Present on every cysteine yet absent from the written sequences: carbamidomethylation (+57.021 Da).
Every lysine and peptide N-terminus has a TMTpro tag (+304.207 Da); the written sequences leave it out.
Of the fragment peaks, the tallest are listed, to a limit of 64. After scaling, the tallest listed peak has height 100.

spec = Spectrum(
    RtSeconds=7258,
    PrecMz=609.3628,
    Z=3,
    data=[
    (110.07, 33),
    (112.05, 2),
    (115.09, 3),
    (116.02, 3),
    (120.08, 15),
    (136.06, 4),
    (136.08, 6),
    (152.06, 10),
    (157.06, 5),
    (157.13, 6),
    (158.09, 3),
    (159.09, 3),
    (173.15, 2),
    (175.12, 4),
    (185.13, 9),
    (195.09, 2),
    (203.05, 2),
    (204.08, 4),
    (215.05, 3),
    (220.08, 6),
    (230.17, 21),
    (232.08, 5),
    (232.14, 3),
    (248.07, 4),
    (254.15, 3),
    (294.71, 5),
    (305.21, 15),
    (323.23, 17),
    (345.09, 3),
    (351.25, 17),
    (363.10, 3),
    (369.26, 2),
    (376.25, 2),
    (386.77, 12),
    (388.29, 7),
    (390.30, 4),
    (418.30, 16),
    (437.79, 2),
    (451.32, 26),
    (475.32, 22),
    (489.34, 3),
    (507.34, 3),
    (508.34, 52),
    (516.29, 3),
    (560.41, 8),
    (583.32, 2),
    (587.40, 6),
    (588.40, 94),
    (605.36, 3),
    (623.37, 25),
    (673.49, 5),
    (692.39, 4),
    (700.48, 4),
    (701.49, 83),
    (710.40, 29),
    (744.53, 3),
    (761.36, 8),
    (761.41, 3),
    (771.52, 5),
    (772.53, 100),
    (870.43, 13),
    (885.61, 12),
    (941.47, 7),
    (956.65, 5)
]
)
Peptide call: LGLLALACSDGK
Confidence: secure
Modifications: only the fixed ones | Elemental formula: C68[13C]14H142N16[15N]4O23S | Monoisotopic mass: 1825.0629 Da | Mass error: +2.0 ppm | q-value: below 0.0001 | Protein: General transcription factor 3C polypeptide 2 (GTF3C2, Q8WUA4) | Residues: 496-507 | Organism: Homo sapiens | Measured neutral mass: 1825.067 Da | Order not shown by the fragments: none
Explained peaks:
157.13	internal LA-CO
185.13	internal LA
204.08	internal AC-CO
220.08	internal CS-CO
232.08	internal AC
248.07	internal CS
305.21	whole tag
345.09	internal CSD-H2O
363.10	internal CSD
390.30	a1
418.30	b1
451.32	y1
475.32	b2
508.34	y2
560.41	a3
588.40	b3
605.36	y3-H2O
623.37	y3
673.49	a4
692.39	y4-H2O
701.49	b4
710.40	y4
744.53	a5
772.53	b5
870.43	y5
885.61	b6
941.47	y6
956.65	b7

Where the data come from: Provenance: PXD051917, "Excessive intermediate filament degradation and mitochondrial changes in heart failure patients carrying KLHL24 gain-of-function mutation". Sample species: Homo sapiens. For digestion, trypsin was used. The instrument was Orbitrap Exploris 480, and the fragmentation method was HCD.